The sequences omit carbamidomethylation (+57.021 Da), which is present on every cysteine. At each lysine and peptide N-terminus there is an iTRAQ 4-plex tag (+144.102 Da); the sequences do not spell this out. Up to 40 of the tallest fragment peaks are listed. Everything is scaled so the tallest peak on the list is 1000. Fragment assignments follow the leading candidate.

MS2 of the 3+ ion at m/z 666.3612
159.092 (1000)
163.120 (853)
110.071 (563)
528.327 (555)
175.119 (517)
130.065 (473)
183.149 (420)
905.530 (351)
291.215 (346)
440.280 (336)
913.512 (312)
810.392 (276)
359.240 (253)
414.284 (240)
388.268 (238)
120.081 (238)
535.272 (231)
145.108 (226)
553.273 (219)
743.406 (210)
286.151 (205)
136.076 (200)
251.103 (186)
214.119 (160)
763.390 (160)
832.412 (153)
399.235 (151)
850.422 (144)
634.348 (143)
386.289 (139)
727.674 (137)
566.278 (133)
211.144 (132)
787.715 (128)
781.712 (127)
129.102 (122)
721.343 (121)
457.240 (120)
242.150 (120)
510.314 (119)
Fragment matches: 175.119 (y1 +R), 510.314 (y4 +VHV), 905.530 (y8), 634.348 (b4), 763.390 (b5 +E), 850.422 (b6 +S), 832.412 (b6-H2O), 110.071 (imm(H)), 120.081 (imm(F)), 159.092 (imm(W)), 145.108 (intact tag)
Interpretation: WGFVESLEPAQVVHVR, probability 0.90
Modified residues: only the fixed ones | Molecular formula: C90[13C]3H141N24[15N]O24 | Protein match: Large ribosomal subunit protein mL45 (Mrpl45, Q9D0Q7) | Order taken from the database: W1-V4, L7-E8, P9-V12, V13-V15

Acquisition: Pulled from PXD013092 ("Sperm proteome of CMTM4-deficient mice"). Biological source: Mus musculus. Sample details: material: sperm; itraq mix: Cmtm4 knockout and wild type. Digested with trypsin. The peptides were measured on Q Exactive.